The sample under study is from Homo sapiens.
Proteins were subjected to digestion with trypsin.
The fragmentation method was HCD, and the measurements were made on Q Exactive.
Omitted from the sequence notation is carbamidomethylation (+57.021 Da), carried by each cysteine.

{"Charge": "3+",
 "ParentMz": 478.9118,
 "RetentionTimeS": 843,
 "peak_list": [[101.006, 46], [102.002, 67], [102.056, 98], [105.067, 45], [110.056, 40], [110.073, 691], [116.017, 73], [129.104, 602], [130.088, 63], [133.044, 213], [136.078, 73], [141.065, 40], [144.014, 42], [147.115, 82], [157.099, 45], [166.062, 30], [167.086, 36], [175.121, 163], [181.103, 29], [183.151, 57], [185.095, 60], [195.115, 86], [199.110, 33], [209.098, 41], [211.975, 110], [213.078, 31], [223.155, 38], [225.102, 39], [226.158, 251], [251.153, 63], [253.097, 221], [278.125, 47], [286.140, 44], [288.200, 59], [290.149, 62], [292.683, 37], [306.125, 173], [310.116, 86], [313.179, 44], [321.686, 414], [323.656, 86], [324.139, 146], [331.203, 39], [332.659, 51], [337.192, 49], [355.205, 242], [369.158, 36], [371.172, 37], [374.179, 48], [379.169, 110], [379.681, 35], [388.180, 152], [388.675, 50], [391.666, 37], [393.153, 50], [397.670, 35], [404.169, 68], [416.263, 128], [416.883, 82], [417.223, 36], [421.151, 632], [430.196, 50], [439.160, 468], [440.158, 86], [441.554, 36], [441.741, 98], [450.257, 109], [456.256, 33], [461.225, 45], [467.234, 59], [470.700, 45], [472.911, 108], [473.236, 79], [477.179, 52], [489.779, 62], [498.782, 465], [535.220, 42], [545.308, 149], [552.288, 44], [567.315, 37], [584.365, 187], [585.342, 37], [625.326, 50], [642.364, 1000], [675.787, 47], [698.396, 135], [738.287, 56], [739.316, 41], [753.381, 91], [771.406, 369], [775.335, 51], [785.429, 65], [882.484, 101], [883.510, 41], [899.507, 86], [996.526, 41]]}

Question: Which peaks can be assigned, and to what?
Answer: y(1) +R at 175.121; y(3) +QL at 416.263; y(4) +E at 545.308; y(5) +P at 642.364; y(5)^2 at 321.686; y(6) +E at 771.406; y(7) +K at 899.507; y(7)^2 at 450.257; y(8)^2 +P at 498.782; b(3) +EGH at 324.139; b(4) +D at 439.160; b(6)^2 +PK at 332.659; y(7)-NH3 at 882.484; y(7)-NH3^2 at 441.741; y(8)-H2O^2 at 489.779; b(3)-H2O at 306.125; b(4)-H2O at 421.151; b(6)-H2O^2 at 323.656; b(7)-H2O at 775.335; b(7)-H2O^2 at 388.180; b(7)-NH3^2 at 388.675; a(1) at 102.056; p-H2O^3 at 472.911; p-NH3^3 at 473.236; internal HD-CO at 225.102; internal PK at 226.158; internal HD at 253.097; internal GHD at 310.116; imm H at 110.073

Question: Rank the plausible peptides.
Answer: EGHDPKEPEQLR [99%]
Further peaks fit a co-eluting peptide: CPLHSCVSCHASNPSNPRPSK/5 at m/z 479.23, with y(1) at 147.115; y(3) at 331.203; y(6) at 698.396; y(7) at 785.429; y(9) at 996.526